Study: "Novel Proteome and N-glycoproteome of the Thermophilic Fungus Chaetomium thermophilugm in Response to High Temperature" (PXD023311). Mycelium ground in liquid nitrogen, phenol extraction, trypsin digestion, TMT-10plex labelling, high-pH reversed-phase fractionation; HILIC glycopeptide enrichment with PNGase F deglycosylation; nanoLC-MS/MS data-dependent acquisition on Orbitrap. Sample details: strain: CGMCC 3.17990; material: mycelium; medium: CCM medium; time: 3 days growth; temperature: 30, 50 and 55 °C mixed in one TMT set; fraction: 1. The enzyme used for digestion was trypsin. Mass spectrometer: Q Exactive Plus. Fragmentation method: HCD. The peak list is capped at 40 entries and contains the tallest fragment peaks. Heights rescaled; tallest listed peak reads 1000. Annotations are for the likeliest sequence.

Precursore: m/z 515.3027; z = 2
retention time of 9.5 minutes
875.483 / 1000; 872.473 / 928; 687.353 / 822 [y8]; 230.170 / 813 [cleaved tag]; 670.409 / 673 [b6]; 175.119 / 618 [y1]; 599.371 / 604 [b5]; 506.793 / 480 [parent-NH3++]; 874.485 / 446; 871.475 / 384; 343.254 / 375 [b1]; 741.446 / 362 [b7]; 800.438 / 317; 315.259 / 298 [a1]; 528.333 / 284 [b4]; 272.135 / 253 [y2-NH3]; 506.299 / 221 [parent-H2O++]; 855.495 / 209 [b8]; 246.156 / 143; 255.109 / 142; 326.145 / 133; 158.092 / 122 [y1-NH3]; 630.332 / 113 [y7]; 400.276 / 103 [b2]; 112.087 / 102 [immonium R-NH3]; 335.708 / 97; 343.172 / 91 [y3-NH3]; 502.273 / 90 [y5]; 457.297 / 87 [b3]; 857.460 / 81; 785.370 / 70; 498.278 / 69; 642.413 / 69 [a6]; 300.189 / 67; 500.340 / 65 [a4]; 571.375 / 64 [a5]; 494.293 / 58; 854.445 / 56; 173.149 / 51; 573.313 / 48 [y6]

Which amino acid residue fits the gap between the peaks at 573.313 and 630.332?
The separation is 57.019, consistent with glycine (G) at residue mass 57.021.

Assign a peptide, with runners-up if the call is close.
[+229.1629]-LGGAAAANR - 0.99

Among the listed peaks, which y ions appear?
y1, y5, y6, y7 and y8.